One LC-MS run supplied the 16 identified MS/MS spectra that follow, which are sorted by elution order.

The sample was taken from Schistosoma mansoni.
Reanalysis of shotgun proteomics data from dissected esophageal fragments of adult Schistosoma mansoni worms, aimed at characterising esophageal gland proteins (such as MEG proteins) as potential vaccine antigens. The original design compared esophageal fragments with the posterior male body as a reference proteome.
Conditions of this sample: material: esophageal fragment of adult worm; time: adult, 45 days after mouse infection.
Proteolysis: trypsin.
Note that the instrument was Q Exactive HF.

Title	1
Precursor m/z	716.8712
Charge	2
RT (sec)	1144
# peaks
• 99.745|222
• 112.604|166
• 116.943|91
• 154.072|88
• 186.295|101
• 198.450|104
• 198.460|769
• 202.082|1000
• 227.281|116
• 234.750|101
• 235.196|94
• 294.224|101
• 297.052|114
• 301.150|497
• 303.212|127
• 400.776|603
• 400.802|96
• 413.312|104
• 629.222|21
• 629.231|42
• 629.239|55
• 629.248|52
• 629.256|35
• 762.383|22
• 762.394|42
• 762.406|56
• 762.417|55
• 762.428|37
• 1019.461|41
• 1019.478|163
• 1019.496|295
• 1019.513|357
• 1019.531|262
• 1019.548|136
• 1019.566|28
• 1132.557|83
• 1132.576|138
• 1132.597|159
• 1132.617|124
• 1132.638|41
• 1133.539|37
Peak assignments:
mz,ion
303.212,y2 +KR
762.406,y6
1019.513,y8 +QE
1132.597,y9 +L
202.082,b2 +SN
301.150,b3 +V
Top hit: SNVLQESDKEKR (prob. 0.90)
Modified residues: none; From protein: Hepatopoietin-A (A0A3Q0KP79); Location: 609-620; Measured neutral mass: 1431.728 Da

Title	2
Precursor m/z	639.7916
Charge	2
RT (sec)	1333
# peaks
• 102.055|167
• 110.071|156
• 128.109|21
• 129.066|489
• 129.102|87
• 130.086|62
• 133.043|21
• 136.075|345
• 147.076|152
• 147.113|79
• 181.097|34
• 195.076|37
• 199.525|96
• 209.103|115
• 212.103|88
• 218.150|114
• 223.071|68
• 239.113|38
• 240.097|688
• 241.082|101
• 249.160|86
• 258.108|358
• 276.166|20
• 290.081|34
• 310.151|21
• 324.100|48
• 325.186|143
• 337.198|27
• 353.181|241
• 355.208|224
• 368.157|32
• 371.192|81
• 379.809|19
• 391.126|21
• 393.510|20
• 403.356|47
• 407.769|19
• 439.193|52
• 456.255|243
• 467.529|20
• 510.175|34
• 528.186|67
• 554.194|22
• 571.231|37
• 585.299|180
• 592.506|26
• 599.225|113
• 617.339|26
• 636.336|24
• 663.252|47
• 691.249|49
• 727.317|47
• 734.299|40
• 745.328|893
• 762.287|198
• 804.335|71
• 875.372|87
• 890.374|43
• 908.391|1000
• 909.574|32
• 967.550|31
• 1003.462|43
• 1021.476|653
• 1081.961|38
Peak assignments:
mz,ion
147.113,y1 +K
218.150,y2 +A
355.208,y3 +H
456.255,y4 +T
585.299,y5 +E
745.328,y6 +C[+57.0215]
908.391,y7 +Y
1021.476,y8 +L
258.108,b2 +EQ
371.192,b3 +L
129.102,y1-H2O
130.086,y1-NH3
337.198,y3-H2O
727.317,y6-H2O
890.374,y7-H2O
1003.462,y8-H2O
240.097,b2-H2O
241.082,b2-NH3
353.181,b3-H2O
102.055,a1
209.103,internal HA
239.113,internal TH
290.081,internal C[+57.0215]E
310.151,internal THA
324.100,internal YC[+57.0215]
368.157,internal ETH
391.126,internal C[+57.0215]ET
439.193,internal ETHA
528.186,internal C[+57.0215]ETH
554.194,internal YC[+57.0215]ET
110.071,immonium H
133.043,immonium C(cam)
136.075,immonium Y
Top hit: EQLYC[+57.0215]ETHAK (prob. 0.99)
Modified residues: carbamidomethylation on C5; From protein: Putative pdz and lim domain protein (G4VPH8); Location: 295-304; Measured neutral mass: 1277.569 Da

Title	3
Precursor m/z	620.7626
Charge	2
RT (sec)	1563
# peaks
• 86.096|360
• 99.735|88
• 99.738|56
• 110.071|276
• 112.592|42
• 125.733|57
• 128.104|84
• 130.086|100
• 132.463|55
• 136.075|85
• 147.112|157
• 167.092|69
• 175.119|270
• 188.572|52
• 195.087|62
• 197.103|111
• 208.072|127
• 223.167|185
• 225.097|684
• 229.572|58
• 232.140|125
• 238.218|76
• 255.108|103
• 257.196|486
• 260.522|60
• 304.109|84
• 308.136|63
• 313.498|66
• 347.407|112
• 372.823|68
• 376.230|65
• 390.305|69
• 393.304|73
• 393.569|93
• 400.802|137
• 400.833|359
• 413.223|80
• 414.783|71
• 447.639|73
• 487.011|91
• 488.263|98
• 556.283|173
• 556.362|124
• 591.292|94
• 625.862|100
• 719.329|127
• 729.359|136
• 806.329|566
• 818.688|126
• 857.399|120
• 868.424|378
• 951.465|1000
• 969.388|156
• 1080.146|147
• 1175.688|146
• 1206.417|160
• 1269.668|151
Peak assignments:
mz,ion
175.119,y1 +R
232.140,y2 +G
806.329,y7
969.388,y8 +Y
255.108,b2-NH3
136.075,immonium Y
Top hit: DRYPGC[+57.0215]MEGR (prob. 0.90)
Modified residues: carbamidomethylation on C6; Measured neutral mass: 1239.511 Da

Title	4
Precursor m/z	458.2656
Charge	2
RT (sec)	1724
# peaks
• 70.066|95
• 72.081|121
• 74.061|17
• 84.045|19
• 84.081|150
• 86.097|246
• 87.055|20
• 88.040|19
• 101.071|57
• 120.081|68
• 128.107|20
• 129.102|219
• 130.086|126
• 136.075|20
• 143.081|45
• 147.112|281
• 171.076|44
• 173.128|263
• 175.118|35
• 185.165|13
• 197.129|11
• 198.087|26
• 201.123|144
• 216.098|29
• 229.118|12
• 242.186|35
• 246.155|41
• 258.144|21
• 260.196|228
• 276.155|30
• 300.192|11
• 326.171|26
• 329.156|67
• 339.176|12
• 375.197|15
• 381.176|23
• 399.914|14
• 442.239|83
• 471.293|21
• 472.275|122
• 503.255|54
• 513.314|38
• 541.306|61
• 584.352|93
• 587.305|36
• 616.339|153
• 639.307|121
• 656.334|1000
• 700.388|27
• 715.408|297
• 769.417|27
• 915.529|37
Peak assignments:
mz,ion
147.112,y1 +K
260.196,y2 +I
329.156,b3 +RGD
442.239,b4 +I
541.306,b5 +V
656.334,b6 +D
769.417,b7 +I
129.102,y1-H2O
130.086,y1-NH3
242.186,y2-H2O
639.307,b6-NH3
513.314,a5
915.529,p
201.123,internal DI-CO
229.118,internal DI
72.081,immonium V
84.081,immonium K-NH3
86.097,immonium L/I
88.040,immonium D
Top hit: RGDIVDIK (prob. 0.99)
Modified residues: none; Measured neutral mass: 914.517 Da

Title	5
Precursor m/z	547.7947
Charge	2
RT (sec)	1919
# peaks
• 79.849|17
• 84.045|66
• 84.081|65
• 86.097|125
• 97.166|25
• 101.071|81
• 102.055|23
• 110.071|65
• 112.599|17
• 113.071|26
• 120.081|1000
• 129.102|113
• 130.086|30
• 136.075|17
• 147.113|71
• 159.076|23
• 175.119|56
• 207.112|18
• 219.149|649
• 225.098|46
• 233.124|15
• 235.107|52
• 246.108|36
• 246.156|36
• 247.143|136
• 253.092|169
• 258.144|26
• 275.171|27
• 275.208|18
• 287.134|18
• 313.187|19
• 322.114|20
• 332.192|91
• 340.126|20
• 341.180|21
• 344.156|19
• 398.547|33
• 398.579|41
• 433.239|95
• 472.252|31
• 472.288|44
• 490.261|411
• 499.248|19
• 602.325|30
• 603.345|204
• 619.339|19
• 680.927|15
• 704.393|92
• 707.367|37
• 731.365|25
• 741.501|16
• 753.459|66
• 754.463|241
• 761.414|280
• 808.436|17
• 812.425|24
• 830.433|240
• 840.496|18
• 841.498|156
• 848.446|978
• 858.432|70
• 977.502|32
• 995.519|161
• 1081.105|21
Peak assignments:
mz,ion
147.113,y1 +K
275.171,y2 +Q
332.192,y3 +G
433.239,y4 +T
490.261,y5 +G
603.345,y6 +I
704.393,y7 +T
761.414,y8 +G
848.446,y9 +S
995.519,y10 +F
247.143,b2 +VF
129.102,y1-H2O
130.086,y1-NH3
258.144,y2-NH3
472.252,y5-H2O
830.433,y9-H2O
977.502,y10-H2O
219.149,a2
159.076,internal GT
207.112,internal FS-CO
235.107,internal FS
246.108,internal SGT
287.134,internal TGQ
344.156,internal GTGQ
84.045,immonium Q-NH3
84.081,immonium K-NH3
86.097,immonium L/I
101.071,immonium Q
120.081,immonium F
Top hit: VFSGTIGTGQK (prob. 0.99)
Modified residues: none; From protein: Tr-type G domain-containing protein (A0A5K4F8X9); Location: 408-418; Measured neutral mass: 1093.575 Da

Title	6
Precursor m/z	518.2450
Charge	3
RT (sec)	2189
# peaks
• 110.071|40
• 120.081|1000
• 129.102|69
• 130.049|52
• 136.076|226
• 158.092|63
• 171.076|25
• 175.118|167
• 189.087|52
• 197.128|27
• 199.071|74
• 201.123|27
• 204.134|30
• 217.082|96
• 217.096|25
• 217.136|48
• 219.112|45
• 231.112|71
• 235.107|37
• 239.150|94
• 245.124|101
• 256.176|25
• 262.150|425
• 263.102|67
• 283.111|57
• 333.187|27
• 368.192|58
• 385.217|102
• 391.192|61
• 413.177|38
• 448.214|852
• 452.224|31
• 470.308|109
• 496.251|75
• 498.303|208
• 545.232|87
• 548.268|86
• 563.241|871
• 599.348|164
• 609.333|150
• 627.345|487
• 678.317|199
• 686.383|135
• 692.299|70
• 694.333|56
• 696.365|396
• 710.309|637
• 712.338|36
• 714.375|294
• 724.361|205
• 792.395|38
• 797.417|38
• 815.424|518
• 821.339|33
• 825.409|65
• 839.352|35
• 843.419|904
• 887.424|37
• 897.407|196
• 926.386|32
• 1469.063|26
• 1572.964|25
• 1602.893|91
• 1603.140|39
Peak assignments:
mz,ion
175.118,y1 +R
262.150,y2 +S
391.192,y3 +E
448.214,y4 +G
563.241,y5 +D
710.309,y6 +F
839.352,y7 +E
926.386,y8 +S
256.176,b2 +VR
385.217,b3 +E
498.303,b4 +L
627.345,b5 +E
714.375,b6 +S
843.419,b7 +E
158.092,y1-NH3
245.124,y2-NH3
545.232,y5-H2O
692.299,y6-H2O
821.339,y7-H2O
239.150,b2-NH3
120.081,b2-NH3^2
368.192,b3-NH3
609.333,b5-H2O
696.365,b6-H2O
825.409,b7-H2O
470.308,a4
599.348,a5
686.383,a6
815.424,a7
189.087,internal ES-CO
199.071,internal ES-H2O
217.082,internal ES
235.107,internal FD-CO
263.102,internal FD
Top hit: VRELESEFDGESR (prob. 0.99)
Modified residues: none; Measured neutral mass: 1551.713 Da

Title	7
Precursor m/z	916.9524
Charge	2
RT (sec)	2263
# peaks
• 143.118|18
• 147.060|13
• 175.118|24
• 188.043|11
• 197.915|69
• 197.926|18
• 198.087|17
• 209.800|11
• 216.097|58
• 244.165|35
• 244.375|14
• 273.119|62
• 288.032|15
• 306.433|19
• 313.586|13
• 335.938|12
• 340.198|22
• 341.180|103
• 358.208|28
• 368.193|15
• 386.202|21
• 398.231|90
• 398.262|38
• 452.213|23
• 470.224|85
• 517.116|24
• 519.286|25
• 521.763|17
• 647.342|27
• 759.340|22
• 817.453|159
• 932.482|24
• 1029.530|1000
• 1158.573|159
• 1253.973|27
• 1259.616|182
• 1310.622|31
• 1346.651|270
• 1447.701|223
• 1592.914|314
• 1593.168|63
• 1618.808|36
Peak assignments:
mz,ion
175.118,y1 +R
519.286,y5
647.342,y6 +Q
817.453,y8 +AV
932.482,y9 +D
1029.530,y10 +P
1158.573,y11 +E
1259.616,y12 +T
1346.651,y13 +S
1447.701,y14 +T
216.097,b2 +QS
273.119,b3 +G
386.202,b4 +I
198.087,b2-H2O
368.193,b4-H2O
470.224,b5-NH3
358.208,a4
Top hit: QSGITSTEPDAVQSASVR (prob. 0.99)
Modified residues: none; From protein: E2 NEDD8-conjugating enzyme (G4VHA9); Location: 12-29; Measured neutral mass: 1831.890 Da

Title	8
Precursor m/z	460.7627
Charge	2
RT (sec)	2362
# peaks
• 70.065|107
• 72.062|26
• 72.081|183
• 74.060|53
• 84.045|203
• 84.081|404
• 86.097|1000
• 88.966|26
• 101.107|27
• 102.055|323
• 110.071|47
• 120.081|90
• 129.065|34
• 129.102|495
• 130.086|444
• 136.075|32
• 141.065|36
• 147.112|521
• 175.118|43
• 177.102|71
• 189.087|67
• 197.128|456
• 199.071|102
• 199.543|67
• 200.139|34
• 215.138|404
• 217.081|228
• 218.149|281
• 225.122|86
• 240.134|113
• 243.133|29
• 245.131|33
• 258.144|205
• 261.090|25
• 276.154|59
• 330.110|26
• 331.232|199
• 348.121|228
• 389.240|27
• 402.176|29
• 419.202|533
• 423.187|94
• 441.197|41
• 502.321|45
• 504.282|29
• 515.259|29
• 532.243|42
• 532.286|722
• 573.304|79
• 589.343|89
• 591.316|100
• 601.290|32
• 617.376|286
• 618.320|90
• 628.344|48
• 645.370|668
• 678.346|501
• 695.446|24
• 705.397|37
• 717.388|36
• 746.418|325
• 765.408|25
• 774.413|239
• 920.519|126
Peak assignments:
mz,ion
147.112,y1 +K
276.154,y2 +E
389.240,y3 +L
502.321,y4 +I
419.202,b3 +RFD
532.286,b4 +I
645.370,b5 +L
774.413,b6 +E
129.102,y1-H2O
130.086,y1-NH3
258.144,y2-H2O
402.176,b3-NH3
515.259,b4-NH3
628.344,b5-NH3
617.376,a5
746.418,a6
920.519,p
215.138,internal LE-CO
225.122,internal LE-H2O
243.133,internal LE
84.045,immonium E-H2O
84.081,immonium K-NH3
86.097,immonium L/I
101.107,immonium K
102.055,immonium E
120.081,immonium F
Top hit: RFDILEK (prob. 0.90)
Modified residues: none; From protein: Uncharacterized protein (C4Q310); Location: 166-172; Measured neutral mass: 919.511 Da

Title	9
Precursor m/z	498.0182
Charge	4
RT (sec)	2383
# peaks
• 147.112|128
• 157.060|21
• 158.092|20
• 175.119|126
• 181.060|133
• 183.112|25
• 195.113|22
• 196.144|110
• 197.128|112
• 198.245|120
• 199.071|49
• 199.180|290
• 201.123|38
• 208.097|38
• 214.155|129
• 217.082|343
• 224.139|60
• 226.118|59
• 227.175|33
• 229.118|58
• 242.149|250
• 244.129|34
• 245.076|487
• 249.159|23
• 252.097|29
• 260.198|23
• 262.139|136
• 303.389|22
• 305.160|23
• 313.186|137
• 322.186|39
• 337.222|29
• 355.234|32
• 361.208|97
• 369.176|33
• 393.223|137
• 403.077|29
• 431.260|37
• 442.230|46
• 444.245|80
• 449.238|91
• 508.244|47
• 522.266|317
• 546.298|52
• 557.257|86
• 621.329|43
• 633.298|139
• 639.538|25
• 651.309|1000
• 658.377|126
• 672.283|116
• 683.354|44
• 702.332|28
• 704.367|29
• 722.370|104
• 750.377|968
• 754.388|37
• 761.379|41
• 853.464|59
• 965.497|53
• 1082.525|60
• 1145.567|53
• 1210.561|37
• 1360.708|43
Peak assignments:
mz,ion
147.112,y1 +K
262.139,y2 +D
361.208,y3 +V
508.244,y4 +M[+15.9949]
621.329,y5 +I
722.370,y6 +T
965.497,y8 +DK
761.379,y13^2
242.149,b2 +IQ
355.234,b3 +I
244.129,y2-H2O
444.245,y4-CH4SO
658.377,y6-CH4SO
704.367,y6-H2O
1145.567,y10-CH4SO
224.139,b2-H2O
337.222,b3-H2O
214.155,a2
Top hit: IQIIPSKEDDKTIM[+15.9949]VDK (prob. 0.99)
Modified residues: oxidation on M14; Measured neutral mass: 1988.044 Da
Probable co-eluting peptide: DEVEEAFR, charge 2, m/z 497.73; its peaks: y1 175.119, b2 245.076, y2 322.186, y3 393.223, y4 522.266, y5 651.309, y6 750.377

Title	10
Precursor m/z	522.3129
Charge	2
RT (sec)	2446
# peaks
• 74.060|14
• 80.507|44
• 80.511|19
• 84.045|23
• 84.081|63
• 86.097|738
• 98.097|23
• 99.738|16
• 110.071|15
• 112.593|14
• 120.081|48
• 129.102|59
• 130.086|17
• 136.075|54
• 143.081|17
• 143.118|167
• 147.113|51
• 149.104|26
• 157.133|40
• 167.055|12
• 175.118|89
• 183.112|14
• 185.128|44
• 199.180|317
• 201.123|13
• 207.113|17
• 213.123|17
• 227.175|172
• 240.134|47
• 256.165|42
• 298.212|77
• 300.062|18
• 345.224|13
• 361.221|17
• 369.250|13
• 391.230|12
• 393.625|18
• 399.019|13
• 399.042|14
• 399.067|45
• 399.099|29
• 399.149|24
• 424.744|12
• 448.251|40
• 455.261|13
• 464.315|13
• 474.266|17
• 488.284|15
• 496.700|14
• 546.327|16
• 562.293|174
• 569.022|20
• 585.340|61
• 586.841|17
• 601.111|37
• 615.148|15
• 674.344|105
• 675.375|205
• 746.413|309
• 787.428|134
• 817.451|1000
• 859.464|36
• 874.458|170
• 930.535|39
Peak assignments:
mz,ion
175.118,y1 +R
361.221,y3 +SV
448.251,y4 +S
562.293,y5 +N
675.375,y6 +I
746.413,y7 +A
817.451,y8 +A
930.535,y9 +L
227.175,b2 +LL
298.212,b3 +A
369.250,b4 +A
199.180,a2
143.081,internal AA
157.133,internal LA-CO
185.128,internal LA
256.165,internal LAA
86.097,immonium L/I
Top hit: LLAAINSSVR (prob. 0.99)
Modified residues: none; From protein: DNA damage-binding protein 1 (A0A3Q0KTB3); Location: 968-977; Measured neutral mass: 1042.611 Da

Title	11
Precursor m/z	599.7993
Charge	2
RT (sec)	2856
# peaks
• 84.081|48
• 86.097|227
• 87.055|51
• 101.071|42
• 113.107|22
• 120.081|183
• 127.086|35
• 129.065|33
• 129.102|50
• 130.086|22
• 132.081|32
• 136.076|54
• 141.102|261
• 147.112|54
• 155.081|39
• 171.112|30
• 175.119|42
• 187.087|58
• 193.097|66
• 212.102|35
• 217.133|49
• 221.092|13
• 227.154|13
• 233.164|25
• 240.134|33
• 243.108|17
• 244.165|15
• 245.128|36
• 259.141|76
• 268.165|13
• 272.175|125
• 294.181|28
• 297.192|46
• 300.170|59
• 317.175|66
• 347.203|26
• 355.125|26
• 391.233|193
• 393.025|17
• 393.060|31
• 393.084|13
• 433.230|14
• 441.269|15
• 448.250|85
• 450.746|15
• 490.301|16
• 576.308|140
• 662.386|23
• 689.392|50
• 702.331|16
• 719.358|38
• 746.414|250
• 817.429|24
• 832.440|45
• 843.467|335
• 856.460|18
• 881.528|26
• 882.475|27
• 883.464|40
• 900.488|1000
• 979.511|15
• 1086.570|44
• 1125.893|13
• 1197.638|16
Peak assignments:
mz,ion
147.112,y1 +K
294.181,y2 +F
391.233,y3 +P
490.301,y4 +V
662.386,y6 +TA
129.065,b2 +GA
243.108,b3 +N
129.102,y1-H2O
130.086,y1-NH3
101.071,a2
84.081,immonium K-NH3
87.055,immonium N
120.081,immonium F
Top hit: GANFM[+15.9949]TAVPFK (prob. 0.90)
Modified residues: oxidation on M5; Measured neutral mass: 1197.584 Da
Probable co-eluting peptide: LWGPGLQTATR, charge 2, m/z 600.33; its peaks: y1 175.119, b2 300.170, y3 347.203, y4 448.250, y5 576.308, y6 689.392, y7 746.414, y8 843.467, y9 900.488, y10 1086.570

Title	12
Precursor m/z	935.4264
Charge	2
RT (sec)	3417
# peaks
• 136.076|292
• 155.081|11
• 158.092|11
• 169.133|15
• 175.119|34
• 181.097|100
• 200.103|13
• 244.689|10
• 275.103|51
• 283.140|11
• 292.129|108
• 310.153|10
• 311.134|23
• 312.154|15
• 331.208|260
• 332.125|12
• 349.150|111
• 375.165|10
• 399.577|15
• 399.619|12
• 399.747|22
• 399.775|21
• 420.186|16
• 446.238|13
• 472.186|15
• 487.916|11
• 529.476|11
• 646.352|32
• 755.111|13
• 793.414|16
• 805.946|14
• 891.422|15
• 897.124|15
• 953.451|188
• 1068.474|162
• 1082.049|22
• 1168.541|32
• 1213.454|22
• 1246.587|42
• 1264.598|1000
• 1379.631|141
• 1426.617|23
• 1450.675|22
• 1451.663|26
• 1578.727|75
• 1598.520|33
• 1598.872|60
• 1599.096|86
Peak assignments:
mz,ion
175.119,y1 +R
331.208,y3 +GV
446.238,y4 +D
646.352,y6 +TV
793.414,y7 +F
953.451,y8 +C[+57.0215]
1068.474,y9 +D
1264.598,y11 +PV
1379.631,y12 +D
1450.675,y13 +A
1578.727,y15 +GA
292.129,b2 +YQ
349.150,b3 +G
420.186,b4 +A
158.092,y1-NH3
1246.587,y11-H2O
275.103,b2-NH3
332.125,b3-NH3
200.103,internal GAA
312.154,internal DPV
472.186,internal PVDC[+57.0215]
136.076,immonium Y
Top hit: YQGAADPVDC[+57.0215]FTVDGVR (prob. 0.99)
Modified residues: carbamidomethylation on C10; From protein: Vesicular integral-membrane protein vip36 (Mannose-binding lectin 2)-related (G4M103); Location: 187-203; Measured neutral mass: 1868.838 Da

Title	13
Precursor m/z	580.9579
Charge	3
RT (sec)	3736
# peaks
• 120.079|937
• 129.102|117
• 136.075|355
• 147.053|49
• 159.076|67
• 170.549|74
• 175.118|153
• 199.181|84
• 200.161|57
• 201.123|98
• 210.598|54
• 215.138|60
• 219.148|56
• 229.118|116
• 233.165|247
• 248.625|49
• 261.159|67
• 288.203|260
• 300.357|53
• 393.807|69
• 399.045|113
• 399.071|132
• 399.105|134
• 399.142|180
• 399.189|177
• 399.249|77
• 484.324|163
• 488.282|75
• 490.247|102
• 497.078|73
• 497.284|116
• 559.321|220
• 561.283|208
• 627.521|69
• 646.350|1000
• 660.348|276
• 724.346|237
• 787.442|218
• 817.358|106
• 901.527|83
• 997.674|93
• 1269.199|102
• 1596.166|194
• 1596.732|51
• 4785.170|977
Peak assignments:
mz,ion
175.118,y1 +R
490.247,y4 +AM[+15.9949]P
561.283,y5 +A
724.346,y6 +Y
497.284,y5-CH4SO
660.348,y6-CH4SO
199.181,a2
120.079,immonium F
136.075,immonium Y
Top hit: LLDIETQGFYAAM[+15.9949]PR (prob. 0.90)
Modified residues: oxidation on M13; From protein: Glycine amidinotransferase (A0A3Q0KNU0); Location: 140-154; Measured neutral mass: 1739.852 Da

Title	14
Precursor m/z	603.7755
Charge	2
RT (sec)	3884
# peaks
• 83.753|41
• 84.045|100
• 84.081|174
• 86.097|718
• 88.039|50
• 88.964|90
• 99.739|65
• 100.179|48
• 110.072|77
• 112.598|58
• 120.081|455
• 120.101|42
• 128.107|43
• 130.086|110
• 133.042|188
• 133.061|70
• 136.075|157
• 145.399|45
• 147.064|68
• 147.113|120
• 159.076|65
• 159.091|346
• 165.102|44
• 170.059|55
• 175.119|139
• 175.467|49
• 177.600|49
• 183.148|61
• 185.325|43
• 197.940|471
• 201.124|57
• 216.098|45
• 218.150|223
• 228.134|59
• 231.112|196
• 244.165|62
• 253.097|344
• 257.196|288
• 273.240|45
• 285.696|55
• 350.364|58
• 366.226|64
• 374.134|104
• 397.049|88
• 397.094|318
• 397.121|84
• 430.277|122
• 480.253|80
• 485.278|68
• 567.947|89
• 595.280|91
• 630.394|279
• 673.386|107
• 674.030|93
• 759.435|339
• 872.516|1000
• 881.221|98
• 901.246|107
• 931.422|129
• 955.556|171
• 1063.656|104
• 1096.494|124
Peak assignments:
mz,ion
147.113,y1 +K
218.150,y2 +A
673.386,y6
374.134,b3 +[-17.0265]-QFD
130.086,y1-NH3
201.124,y2-NH3
931.422,y8-NH3
84.045,a1
231.112,a2
84.081,immonium K-NH3
86.097,immonium L/I
88.039,immonium D
120.081,immonium F
133.042,immonium C(cam)
Top hit: [-17.0265]-QFDC[+57.0215]DLNLAK (prob. 0.90)
Modified residues: cyclisation to pyroglutamate on the N-terminus and carbamidomethylation on C4; Measured neutral mass: 1205.536 Da

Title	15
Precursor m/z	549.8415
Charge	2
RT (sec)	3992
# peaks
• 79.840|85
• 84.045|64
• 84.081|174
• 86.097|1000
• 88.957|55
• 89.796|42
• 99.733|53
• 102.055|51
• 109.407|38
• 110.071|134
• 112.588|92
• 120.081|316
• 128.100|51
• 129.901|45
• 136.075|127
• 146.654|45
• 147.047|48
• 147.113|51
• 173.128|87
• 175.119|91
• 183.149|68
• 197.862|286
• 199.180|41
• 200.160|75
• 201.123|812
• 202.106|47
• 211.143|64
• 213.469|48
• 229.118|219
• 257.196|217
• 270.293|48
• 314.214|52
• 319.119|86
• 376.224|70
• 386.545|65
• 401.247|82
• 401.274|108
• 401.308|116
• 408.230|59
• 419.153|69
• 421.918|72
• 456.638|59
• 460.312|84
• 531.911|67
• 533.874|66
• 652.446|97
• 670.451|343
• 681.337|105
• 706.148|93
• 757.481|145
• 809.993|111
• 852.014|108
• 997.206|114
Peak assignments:
mz,ion
147.113,y1 +K
460.312,y4 +LTV
670.451,y6 +PL
757.481,y7 +S
229.118,b2 +DI
201.123,a2
183.149,internal PL-CO
211.143,internal PL
84.081,immonium K-NH3
86.097,immonium L/I
Top hit: DIISPLLTVK (prob. 0.98)
Modified residues: none; From protein: Sly1-related (A0A3Q0KII1); Location: 27-36; Measured neutral mass: 1097.668 Da

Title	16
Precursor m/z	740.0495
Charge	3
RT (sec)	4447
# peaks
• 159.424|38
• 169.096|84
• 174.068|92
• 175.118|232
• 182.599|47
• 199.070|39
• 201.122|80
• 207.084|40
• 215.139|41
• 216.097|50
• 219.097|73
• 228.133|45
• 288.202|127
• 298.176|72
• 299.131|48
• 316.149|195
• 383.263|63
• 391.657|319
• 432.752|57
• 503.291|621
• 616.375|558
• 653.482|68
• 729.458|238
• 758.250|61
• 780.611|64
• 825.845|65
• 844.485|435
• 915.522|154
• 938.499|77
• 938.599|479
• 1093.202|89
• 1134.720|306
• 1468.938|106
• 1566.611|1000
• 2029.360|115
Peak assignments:
mz,ion
175.118,y1 +R
288.202,y2 +L
503.291,y4 +SQ
616.375,y5 +I
729.458,y6 +L
844.485,y7 +D
915.522,y8 +A
298.176,b3 +LPS
938.499,b10
201.122,internal SI
216.097,internal SQ
Top hit: LPSIIADNGGYDSADLISQLR (prob. 0.90)
Modified residues: none; From protein: T-complex protein 1 subunit beta (G4VQK1); Location: 398-418; Measured neutral mass: 2217.127 Da